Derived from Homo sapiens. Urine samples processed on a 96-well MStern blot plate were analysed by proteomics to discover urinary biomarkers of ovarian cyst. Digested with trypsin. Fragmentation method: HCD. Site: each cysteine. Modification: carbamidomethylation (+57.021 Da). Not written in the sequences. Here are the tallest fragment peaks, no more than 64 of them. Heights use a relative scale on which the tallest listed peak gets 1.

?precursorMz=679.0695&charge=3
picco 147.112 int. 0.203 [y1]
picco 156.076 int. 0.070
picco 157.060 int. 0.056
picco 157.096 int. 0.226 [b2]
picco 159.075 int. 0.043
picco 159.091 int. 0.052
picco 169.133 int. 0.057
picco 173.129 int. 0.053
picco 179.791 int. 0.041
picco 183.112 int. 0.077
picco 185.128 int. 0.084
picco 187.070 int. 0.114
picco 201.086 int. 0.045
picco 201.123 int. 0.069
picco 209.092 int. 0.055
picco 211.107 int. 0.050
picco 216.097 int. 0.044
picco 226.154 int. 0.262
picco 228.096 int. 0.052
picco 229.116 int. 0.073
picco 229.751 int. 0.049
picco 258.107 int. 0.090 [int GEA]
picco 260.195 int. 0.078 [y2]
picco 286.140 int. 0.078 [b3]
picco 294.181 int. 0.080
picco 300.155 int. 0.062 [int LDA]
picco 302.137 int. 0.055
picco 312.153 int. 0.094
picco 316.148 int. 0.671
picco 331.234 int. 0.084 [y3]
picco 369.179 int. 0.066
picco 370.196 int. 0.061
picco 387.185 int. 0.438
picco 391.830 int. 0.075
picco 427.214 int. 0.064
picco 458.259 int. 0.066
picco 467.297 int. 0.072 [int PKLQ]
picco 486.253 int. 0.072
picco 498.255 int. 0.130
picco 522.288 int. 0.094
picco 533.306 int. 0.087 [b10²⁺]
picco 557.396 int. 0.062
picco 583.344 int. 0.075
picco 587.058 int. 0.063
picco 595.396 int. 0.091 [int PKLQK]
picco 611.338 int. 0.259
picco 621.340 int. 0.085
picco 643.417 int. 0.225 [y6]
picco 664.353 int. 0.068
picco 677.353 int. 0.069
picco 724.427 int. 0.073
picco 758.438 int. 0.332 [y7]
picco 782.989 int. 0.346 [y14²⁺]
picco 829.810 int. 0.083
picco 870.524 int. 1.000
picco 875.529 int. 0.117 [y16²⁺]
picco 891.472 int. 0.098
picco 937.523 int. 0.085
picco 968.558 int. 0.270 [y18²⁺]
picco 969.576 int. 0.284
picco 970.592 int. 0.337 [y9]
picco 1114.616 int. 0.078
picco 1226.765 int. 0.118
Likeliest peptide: VGEANPKLQKVLDALQAIK
Confidence: 0.99
Alternatives: none found
Modified residues: none
Calculated monoisotopic mass: 2034.1837 Da
Share of listed intensity explained: 32%
Backbone bonds with an ion: 10 of 18
Observed mass: 2034.187 Da